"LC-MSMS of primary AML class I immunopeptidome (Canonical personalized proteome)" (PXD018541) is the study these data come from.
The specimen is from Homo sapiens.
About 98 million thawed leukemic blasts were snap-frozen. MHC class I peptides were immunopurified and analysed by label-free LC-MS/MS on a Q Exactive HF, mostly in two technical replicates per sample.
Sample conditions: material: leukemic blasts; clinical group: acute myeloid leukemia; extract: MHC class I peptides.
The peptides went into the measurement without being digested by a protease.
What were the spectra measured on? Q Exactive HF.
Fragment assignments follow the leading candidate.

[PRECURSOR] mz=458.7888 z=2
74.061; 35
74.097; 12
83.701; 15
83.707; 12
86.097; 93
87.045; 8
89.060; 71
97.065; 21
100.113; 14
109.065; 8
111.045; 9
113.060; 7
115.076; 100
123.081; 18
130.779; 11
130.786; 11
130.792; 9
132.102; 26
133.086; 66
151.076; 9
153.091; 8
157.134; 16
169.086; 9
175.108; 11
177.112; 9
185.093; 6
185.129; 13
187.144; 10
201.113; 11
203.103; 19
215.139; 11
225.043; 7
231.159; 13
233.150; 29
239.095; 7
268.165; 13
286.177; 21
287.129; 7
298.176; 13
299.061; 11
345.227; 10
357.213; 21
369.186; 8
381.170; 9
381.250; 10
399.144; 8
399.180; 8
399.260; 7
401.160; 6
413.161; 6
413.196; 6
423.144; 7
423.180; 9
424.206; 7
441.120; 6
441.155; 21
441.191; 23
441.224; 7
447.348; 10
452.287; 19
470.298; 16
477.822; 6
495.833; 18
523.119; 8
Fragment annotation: immonium T = 74.061 | immonium L/I = 86.097 | y1 = 132.102 | a2 = 157.134 | b2 = 185.129 | y2-H2O = 215.139 | y2 = 233.150 | b3-H2O = 268.165 | b3 = 286.177 | int(ATLA) = 357.213 | b4-H2O = 381.250 | b4 = 399.260 | b5-H2O = 452.287 | b5 = 470.298
Candidates, best first:
1. IATLAITTL [99%]
Calculated monoisotopic mass: 915.5641 Da | Precursor mass error: -1.1 ppm | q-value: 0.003 | Stretches of unproven order: I1-A2, I6-T7